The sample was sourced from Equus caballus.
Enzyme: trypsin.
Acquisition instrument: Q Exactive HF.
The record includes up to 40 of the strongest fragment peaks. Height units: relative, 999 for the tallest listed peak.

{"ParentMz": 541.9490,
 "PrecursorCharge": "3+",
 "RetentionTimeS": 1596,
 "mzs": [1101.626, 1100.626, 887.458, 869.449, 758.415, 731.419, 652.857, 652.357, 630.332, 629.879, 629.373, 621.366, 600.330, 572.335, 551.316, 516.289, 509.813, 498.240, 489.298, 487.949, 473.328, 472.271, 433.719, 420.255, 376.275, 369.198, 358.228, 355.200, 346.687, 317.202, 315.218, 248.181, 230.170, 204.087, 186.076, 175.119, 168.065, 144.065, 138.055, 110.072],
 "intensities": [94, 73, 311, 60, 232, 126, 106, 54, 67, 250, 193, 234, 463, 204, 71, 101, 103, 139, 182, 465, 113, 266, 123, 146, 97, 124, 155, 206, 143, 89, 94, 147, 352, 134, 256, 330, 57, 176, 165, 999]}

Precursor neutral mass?
1622.825 Da, where the mass equals 3 times (m/z − 1.00728).

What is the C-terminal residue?
R, that is, arginine.

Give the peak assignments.
175.119  y1
516.289  y4
629.373  y5
758.415  y6
887.458  y7
358.228  b1
472.271  b2
600.330  b3
369.198  b4^2
433.719  b5^2
498.240  b6^2
869.449  y7-H2O
572.335  a3
110.072  H immonium
230.170  whole tag

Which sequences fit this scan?
[+229.1629]-QNQHEELQNVR, almost certain, 99%

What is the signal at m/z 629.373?
At m/z 629.373 the ion is y5, which denotes the last 5 residues (LQNVR), charge 1+.

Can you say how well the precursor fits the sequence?
Calculated m/z 541.9515 implies an error of -4.7 ppm.